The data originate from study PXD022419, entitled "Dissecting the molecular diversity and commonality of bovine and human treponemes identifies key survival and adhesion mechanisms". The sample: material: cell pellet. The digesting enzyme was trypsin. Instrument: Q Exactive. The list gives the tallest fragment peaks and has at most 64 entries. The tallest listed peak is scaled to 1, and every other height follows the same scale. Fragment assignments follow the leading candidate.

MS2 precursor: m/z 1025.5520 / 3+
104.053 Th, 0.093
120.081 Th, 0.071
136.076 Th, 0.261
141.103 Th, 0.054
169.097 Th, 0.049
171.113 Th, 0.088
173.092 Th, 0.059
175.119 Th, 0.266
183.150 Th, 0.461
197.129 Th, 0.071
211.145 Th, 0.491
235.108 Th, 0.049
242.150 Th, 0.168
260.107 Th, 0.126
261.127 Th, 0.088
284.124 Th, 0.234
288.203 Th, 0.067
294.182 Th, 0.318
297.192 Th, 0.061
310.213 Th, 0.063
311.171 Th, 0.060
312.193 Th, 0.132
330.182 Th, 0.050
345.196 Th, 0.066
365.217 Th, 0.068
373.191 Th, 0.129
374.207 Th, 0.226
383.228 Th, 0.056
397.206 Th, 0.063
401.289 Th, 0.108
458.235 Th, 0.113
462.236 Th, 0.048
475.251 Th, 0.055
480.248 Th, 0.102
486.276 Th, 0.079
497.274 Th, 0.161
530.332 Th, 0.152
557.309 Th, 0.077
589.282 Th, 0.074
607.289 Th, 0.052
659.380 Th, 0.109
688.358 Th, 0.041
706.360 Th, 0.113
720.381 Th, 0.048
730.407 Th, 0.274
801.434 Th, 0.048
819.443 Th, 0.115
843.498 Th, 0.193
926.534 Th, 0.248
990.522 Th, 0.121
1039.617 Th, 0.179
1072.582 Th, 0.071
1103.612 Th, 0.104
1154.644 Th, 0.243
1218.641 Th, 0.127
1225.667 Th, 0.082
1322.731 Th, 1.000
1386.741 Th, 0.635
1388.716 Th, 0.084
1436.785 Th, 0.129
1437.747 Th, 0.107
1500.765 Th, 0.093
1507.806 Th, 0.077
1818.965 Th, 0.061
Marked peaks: y1 +R (175.119), y2 +I (288.203), y3 +L (401.289), y4 +E (530.332), y5 +E (659.380), y6 +A (730.407), y7 +L (843.498), y8 +M[Oxidation] (990.522), y9 +I (1103.612), y10 +D (1218.641), y12 +PA (1386.741), y13 +N (1500.765), b2 +IG (171.113), b3 +A (242.150), b4 +M (373.191), b5 +L (486.276), b7 +SF (720.381), b8 +V (819.443), y8-CH4SO (926.534), y9-CH4SO (1039.617), y10-CH4SO (1154.644), y12-CH4SO (1322.731), y13-CH4SO (1436.785), y14-CH4SO (1507.806), b8-H2O (801.434), a4 (345.196), int GAM (260.107), int PAD (284.124), int PLT-H2O (294.182), int VPI (310.213), int PLT (312.193), int PIY (374.207), int PLTA (383.228), int PADI (397.206), int PLTAN (497.274), M immonium (104.053), F immonium (120.081), Y immonium (136.076)
Leading candidate: IGAMLSFVPIYPLTANPADIM[Oxidation]LAEELIR, very strong
Mods: oxidation on M21; Elemental formula: C141H228N32O40S2; Monoisotopic mass: 3073.6232 Da; Backbone bonds with an ion: 18 of 27; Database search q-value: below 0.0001